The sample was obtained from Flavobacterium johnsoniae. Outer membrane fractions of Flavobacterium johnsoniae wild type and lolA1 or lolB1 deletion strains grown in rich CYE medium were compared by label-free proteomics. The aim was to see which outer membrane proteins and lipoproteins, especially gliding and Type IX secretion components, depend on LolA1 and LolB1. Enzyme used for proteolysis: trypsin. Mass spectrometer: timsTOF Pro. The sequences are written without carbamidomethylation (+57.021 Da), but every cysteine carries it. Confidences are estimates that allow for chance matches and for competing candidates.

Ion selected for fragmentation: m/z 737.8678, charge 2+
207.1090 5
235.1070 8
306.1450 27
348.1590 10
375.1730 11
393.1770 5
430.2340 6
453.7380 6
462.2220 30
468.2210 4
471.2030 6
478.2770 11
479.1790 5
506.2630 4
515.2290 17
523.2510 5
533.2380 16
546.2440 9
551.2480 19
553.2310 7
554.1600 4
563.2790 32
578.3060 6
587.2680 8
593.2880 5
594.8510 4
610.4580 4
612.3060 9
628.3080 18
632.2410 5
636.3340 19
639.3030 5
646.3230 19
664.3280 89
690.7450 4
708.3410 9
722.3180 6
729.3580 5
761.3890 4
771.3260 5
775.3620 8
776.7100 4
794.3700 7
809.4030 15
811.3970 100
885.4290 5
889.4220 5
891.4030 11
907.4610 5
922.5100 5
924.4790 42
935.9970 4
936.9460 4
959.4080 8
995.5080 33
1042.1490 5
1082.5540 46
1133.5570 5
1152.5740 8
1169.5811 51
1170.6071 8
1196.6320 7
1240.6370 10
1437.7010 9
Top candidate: SFASSALFTTGSNGK
How sure: near certain
Mods: none | Formula: C64H99N17O23 | Calculated mass: 1473.7100 Da | Order not fixed by the main ion series: S1-F2, G11-K15
Fragment matches: 207.11 [a2], 235.11 [b2], 306.15 [b3], 375.17 [b4-18], 393.18 [b4], 453.74 [y9-18^2], 462.22 [y5], 523.25 [a6], 533.24 [b6-18], 546.24 [y6-17], 551.25 [b6], 563.28 [y6], 612.31 [y13-17^2], 636.33 [a7], 646.32 [b7-18], 664.33 [b7], 729.36 [p-17^2], 794.37 [y8-17], 811.40 [b8], 907.46 [y9-17], 924.48 [y9], 995.51 [y10], 1082.55 [y11], 1152.57 [y12-17], 1169.58 [y12], 1240.64 [y13]